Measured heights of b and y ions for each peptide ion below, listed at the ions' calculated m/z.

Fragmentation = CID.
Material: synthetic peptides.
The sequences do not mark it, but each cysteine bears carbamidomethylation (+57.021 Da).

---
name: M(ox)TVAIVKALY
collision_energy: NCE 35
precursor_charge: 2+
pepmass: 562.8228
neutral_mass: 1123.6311
x: [777.49, 943.56, 472.29, 593.37, 348.16, 249.09, 706.45, 830.48, 182.08, 494.30, 876.56, 631.35, 532.28, 415.74, 419.20, 295.17, 759.44, 366.20, 489.31, 380.23, 977.60, 297.19, 389.25]
intensity: [100, 91, 75, 54, 41, 37, 36, 36, 34, 33, 27, 25, 23, 22, 17, 13, 7, 4, 2, 2, 2, 1, 1]
ion: ["y7", "b9", "b9^2+", "y5", "b3", "b2", "y6", "b8", "y1", "y4", "y8", "b6", "b5", "b8^2+", "b4", "y2", "b7", "y3", "y9^2+", "b7^2+", "y9", "y5^2+", "y7^2+"]

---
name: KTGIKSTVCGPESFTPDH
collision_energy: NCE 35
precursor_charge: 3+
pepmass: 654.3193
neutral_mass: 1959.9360
x: [916.93, 903.44, 866.40, 797.40, 368.16, 703.30, 465.20, 986.42, 469.20, 815.50, 573.73, 929.40, 616.27, 629.83, 1032.55, 493.71, 975.53, 1146.45, 781.35, 673.34, 673.79, 528.35, 832.35, 746.88, 623.26, 516.78, 400.26, 565.31, 488.27, 271.10, 615.38, 717.30, 416.68, 1129.60, 716.43, 235.11, 408.25, 230.15, 1433.60, 1245.52, 1258.65, 845.93, 1492.75, 1346.57, 1593.79, 287.17, 308.19, 1561.70, 1345.68]
intensity: [100, 35, 29, 24, 23, 23, 20, 19, 16, 16, 15, 13, 12, 12, 11, 8, 8, 8, 7, 7, 7, 6, 6, 6, 5, 5, 5, 5, 5, 4, 3, 3, 2, 2, 2, 2, 2, 1, 1, 1, 1, 1, 1, 1, 1, 1, 1, 1, 1]
ion: ["y17^2+", "b17^2+", "y16^2+", "b15^2+", "y3", "y6", "y8^2+", "y9", "y4", "b8", "y10^2+", "y8", "y5", "b12^2+", "b10", "y9^2+", "b9", "y10", "y14^2+", "b13^2+", "y12^2+", "b5", "y7", "b14^2+", "y11^2+", "b10^2+", "b4", "b11^2+", "b9^2+", "y2", "b6", "y13^2+", "y7^2+", "b11", "b7", "y4^2+", "b8^2+", "b2", "y13", "y11", "b12", "b16^2+", "b14", "y12", "b15", "b3", "b6^2+", "y14", "b13"]

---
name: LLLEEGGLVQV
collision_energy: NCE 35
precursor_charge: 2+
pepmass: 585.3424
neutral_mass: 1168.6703
x: [924.54, 469.30, 825.47, 246.14, 340.26, 1052.60, 701.38, 572.34, 227.18, 515.32, 345.21, 830.43, 598.34, 712.39, 458.30, 655.37, 943.51]
intensity: [100, 56, 51, 45, 41, 36, 34, 31, 29, 23, 15, 14, 13, 7, 6, 5, 3]
ion: ["b9", "b4", "b8", "y2", "b3", "b10", "y7", "y6", "b2", "y5", "y3", "y8", "b5", "b7", "y4", "b6", "y9"]

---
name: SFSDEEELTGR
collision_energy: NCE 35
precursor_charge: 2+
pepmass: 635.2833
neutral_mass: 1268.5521
x: [1035.46, 333.19, 704.36, 446.27, 575.31, 948.43, 833.40, 232.14, 937.38, 235.11, 518.23, 1038.43, 824.29, 566.21, 695.25, 437.17, 322.14, 591.77, 1095.45, 417.20, 474.72, 288.16, 1182.53]
intensity: [100, 32, 32, 28, 25, 21, 17, 16, 16, 15, 15, 15, 11, 9, 8, 5, 4, 4, 2, 1, 1, 1, 1]
ion: ["y9", "y3", "y6", "y4", "y5", "y8", "y7", "y2", "b8", "b2", "y9^2+", "b9", "b7", "b5", "b6", "b4", "b3", "y10^2+", "b10", "y7^2+", "y8^2+", "y5^2+", "y10"]

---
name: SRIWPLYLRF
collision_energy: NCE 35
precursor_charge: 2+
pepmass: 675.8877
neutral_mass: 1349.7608
x: [593.35, 808.47, 543.30, 1107.64, 916.50, 640.36, 753.44, 994.55, 632.37, 1029.59, 497.78, 598.33, 554.32, 244.14, 515.30, 711.42, 435.27, 1185.69, 357.22, 322.19, 356.21, 320.68, 377.22, 458.76, 1263.74]
intensity: [100, 40, 19, 19, 16, 16, 14, 14, 14, 10, 10, 10, 8, 7, 6, 5, 5, 4, 4, 4, 3, 2, 1, 1, 1]
ion: ["b9^2+", "y6", "b4", "y8", "b7", "b5", "b6", "y7", "y9^2+", "b8", "y7^2+", "y4", "y8^2+", "b2", "b8^2+", "y5", "y3", "b9", "b3", "y2", "y5^2+", "b5^2+", "b6^2+", "b7^2+", "y9"]

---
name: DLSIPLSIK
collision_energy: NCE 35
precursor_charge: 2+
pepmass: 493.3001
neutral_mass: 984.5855
x: [757.48, 557.37, 229.12, 670.45, 429.23, 316.15, 347.23, 435.79, 839.49, 639.37, 379.24, 279.19, 726.40, 260.20, 460.31, 335.73, 147.11, 526.29, 870.57]
intensity: [100, 68, 32, 19, 12, 11, 2, 1, 1, 1, 1, 1, 1, 1, 1, 1, 1, 1, 1]
ion: ["y7", "y5", "b2", "y6", "b4", "b3", "y3", "y8^2+", "b8", "b6", "y7^2+", "y5^2+", "b7", "y2", "y4", "y6^2+", "y1", "b5", "y8"]

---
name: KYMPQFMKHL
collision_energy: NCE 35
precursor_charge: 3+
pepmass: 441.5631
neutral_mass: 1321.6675
x: [597.79, 423.21, 516.26, 132.10, 596.29, 450.74, 397.26, 675.36, 398.20, 528.30, 269.16, 338.19, 520.26, 900.48, 648.32, 264.65, 292.17, 402.22, 199.13, 795.39, 803.42, 926.43, 1054.52, 212.11]
intensity: [100, 46, 42, 35, 31, 29, 25, 20, 16, 14, 12, 9, 8, 6, 6, 6, 5, 2, 2, 2, 1, 1, 1, 1]
ion: ["y9^2+", "b3", "y8^2+", "y1", "b9^2+", "y7^2+", "y3", "y5", "b6^2+", "y4", "y2", "y5^2+", "b4", "y7", "b5", "y4^2+", "b2", "y6^2+", "y3^2+", "b6", "y6", "b7", "b8", "b3^2+"]

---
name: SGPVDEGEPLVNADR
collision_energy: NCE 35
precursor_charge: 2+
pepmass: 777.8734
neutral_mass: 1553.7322
x: [784.43, 705.85, 970.50, 475.23, 1214.56, 1099.54, 1080.52, 913.47, 574.29, 456.21, 585.25, 981.45, 1380.63, 341.18, 771.32, 1194.56, 642.27, 361.18, 1265.60, 687.38, 734.36, 1313.63, 457.24, 290.15, 242.11, 868.37, 392.72, 550.27, 657.32, 1410.69, 607.79]
intensity: [100, 57, 55, 42, 35, 32, 31, 16, 13, 13, 11, 8, 6, 5, 5, 5, 4, 4, 3, 3, 2, 2, 1, 1, 1, 1, 1, 1, 1, 1, 1]
ion: ["y7", "y13^2+", "y9", "y4", "y11", "y10", "b11", "y8", "y5", "b5", "b6", "b10", "b14", "b4", "b8", "b12", "b7", "y3", "b13", "y6", "y14^2+", "y12", "y8^2+", "y2", "b3", "b9", "y7^2+", "y10^2+", "y12^2+", "y13", "y11^2+"]

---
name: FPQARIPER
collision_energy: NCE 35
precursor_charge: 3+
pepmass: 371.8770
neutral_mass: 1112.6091
x: [483.78, 435.25, 444.22, 401.21, 357.21, 245.13, 175.12, 514.30, 470.26, 335.70, 201.11, 600.33, 257.65, 304.16, 405.73, 713.41, 810.46, 741.44]
intensity: [100, 49, 7, 5, 5, 4, 4, 3, 2, 2, 1, 1, 1, 1, 1, 1, 1, 1]
ion: ["y8^2+", "y7^2+", "b4", "y3", "b6^2+", "b2", "y1", "y4", "b8^2+", "y5^2+", "y3^2+", "b5", "y4^2+", "y2", "b7^2+", "b6", "b7", "y6"]

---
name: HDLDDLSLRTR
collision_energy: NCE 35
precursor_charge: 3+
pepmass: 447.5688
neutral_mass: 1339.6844
x: [373.24, 602.32, 596.23, 544.81, 430.75, 545.35, 253.09, 481.20, 488.26, 316.70, 709.32, 366.18, 432.27, 583.79, 175.12, 276.17, 398.68, 273.18, 632.38, 796.35, 745.47, 216.64, 241.11, 975.52, 860.49]
intensity: [100, 67, 31, 27, 22, 18, 10, 8, 4, 2, 2, 1, 1, 1, 1, 1, 1, 1, 1, 1, 1, 1, 1, 1, 1]
ion: ["y6^2+", "y10^2+", "b5", "y9^2+", "y7^2+", "y4", "b2", "b4", "y8^2+", "y5^2+", "b6", "b3", "y3", "b10^2+", "y1", "y2", "b7^2+", "y4^2+", "y5", "b7", "y6", "y3^2+", "b4^2+", "y8", "y7"]

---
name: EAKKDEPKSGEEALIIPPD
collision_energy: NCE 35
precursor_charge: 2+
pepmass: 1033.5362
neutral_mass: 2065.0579
x: [1738.92, 869.96, 328.15, 918.49, 967.02, 813.42, 1625.84, 1365.73, 805.40, 441.23, 926.49, 1494.77, 683.37, 701.35, 933.50, 1199.59, 756.88, 1512.75, 996.52, 554.32, 329.18, 867.48, 1609.80, 1737.89, 700.34, 572.30, 747.89, 1399.67, 1328.63, 798.40, 457.28, 667.40, 1013.53, 738.44, 1140.58, 1070.55, 1268.67, 1053.55, 507.27, 600.30]
intensity: [100, 87, 35, 21, 15, 13, 12, 7, 6, 5, 5, 4, 4, 4, 3, 3, 3, 3, 2, 2, 2, 2, 2, 2, 2, 2, 2, 1, 1, 1, 1, 1, 1, 1, 1, 1, 1, 1, 1, 1]
ion: ["b16", "b16^2+", "y3", "b17^2+", "b18^2+", "b15^2+", "b15", "y13", "y15^2+", "y4", "b8", "y14", "y13^2+", "b6", "y17^2+", "b11", "b14^2+", "b14", "y9", "y5", "b3", "y8", "y15", "y16", "b13^2+", "b5", "y14^2+", "b13", "b12", "b7", "b4", "y6", "b9", "y7", "y11", "b10", "y12", "y10", "b9^2+", "b11^2+"]

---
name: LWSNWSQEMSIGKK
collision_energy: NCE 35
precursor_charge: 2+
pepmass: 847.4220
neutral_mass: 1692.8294
x: [697.84, 1007.52, 1394.67, 790.88, 1193.60, 792.43, 663.39, 654.32, 532.35, 920.49, 687.32, 1307.64, 332.23, 774.36, 774.37, 300.17, 1031.46, 1162.50, 597.30, 445.31, 501.25, 902.42, 1547.73, 1249.53, 387.20, 1362.61, 1419.64, 275.21, 504.26, 1580.75]
intensity: [100, 74, 46, 41, 33, 23, 22, 17, 17, 16, 16, 15, 14, 13, 13, 11, 9, 8, 7, 7, 6, 6, 5, 4, 3, 3, 2, 2, 2, 1]
ion: ["y12^2+", "y9", "y12", "y13^2+", "y10", "y7", "y6", "y11^2+", "y5", "y8", "b5", "y11", "y3", "b6", "b13^2+", "b2", "b8", "b9", "y10^2+", "y4", "b4", "b7", "b13", "b10", "b3", "b11", "b12", "y2", "y9^2+", "y13"]

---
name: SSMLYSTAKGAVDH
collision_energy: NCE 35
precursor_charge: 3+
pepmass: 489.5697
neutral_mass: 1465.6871
x: [646.82, 582.26, 581.30, 524.76, 443.22, 690.33, 419.20, 175.07, 498.23, 306.11, 399.71, 156.08, 656.32, 349.19, 669.29, 370.17, 313.67, 626.33, 271.10, 549.27, 441.21, 185.59, 598.80, 249.62, 885.44, 841.38, 513.75, 770.34, 697.36, 798.41, 1048.51, 221.11, 1026.49, 1097.53, 969.47, 1161.59]
intensity: [100, 77, 75, 62, 19, 11, 10, 7, 7, 6, 4, 2, 2, 1, 1, 1, 1, 1, 1, 1, 1, 1, 1, 1, 1, 1, 1, 1, 1, 1, 1, 1, 1, 1, 1, 1]
ion: ["y12^2+", "b5", "y11^2+", "y10^2+", "y9^2+", "y13^2+", "b4", "b2", "y5", "b3", "y8^2+", "y1", "b13^2+", "y7^2+", "b6", "y3", "y6^2+", "y6", "y2", "b11^2+", "y4", "y3^2+", "b12^2+", "y5^2+", "y9", "b8", "b10^2+", "b7", "y7", "y8", "y10", "y4^2+", "b10", "b11", "b9", "y11"]